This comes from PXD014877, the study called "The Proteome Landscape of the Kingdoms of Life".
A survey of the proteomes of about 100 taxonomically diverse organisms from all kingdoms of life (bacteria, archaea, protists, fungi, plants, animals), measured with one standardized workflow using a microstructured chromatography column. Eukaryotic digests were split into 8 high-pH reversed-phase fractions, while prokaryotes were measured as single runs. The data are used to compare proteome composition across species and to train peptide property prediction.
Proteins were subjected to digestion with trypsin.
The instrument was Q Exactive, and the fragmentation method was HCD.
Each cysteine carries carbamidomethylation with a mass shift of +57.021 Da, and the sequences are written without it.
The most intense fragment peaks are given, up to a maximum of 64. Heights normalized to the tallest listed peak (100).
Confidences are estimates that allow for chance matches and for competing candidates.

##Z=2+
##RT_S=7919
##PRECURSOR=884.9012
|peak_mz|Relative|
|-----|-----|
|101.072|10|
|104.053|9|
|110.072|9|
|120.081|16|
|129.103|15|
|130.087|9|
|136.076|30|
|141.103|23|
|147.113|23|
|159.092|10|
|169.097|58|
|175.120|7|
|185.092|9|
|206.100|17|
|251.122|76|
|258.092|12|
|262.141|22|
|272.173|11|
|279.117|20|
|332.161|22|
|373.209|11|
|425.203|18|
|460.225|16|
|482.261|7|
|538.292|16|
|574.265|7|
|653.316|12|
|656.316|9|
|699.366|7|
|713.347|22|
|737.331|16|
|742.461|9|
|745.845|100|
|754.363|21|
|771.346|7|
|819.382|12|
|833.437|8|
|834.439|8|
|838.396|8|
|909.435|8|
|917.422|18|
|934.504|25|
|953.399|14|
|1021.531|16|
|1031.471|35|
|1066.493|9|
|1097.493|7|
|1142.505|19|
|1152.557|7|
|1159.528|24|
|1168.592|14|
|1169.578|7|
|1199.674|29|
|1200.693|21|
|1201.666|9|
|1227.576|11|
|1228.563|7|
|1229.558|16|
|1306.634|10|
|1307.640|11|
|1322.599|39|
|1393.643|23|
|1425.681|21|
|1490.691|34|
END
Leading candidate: MFPAYQNYTDLYDK (very strong, 99%)
Formula: C82H113N17O25S
Precursor error: +3.6 ppm
Share of listed intensity explained: 63%
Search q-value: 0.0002
Source protein: Guanine deaminase (GDA, A0A8V0YVA5)
Protein positions: 280-293
Precursor neutral mass: 1767.788 Da
Residues whose order the peaks leave open: none
Identified fragments: 101.072 imm. Q; 104.053 imm. M; 120.081 imm. F; 129.103 y1-H2O; 130.087 y1-NH3; 136.076 imm. Y; 141.103 int PA-CO; 147.113 y1; 169.097 int PA; 251.122 a2; 262.141 y2; 279.117 b2; 332.161 int PAY; 425.203 y3; 538.292 y4; 574.265 int PAYQN; 653.316 y5; 737.331 y6-NH3; 745.845 y12++; 754.363 y6; 819.382 y13++; 917.422 y7; 1031.471 y8; 1142.505 y9-NH3; 1159.528 y9; 1322.599 y10; 1393.643 y11; 1490.691 y12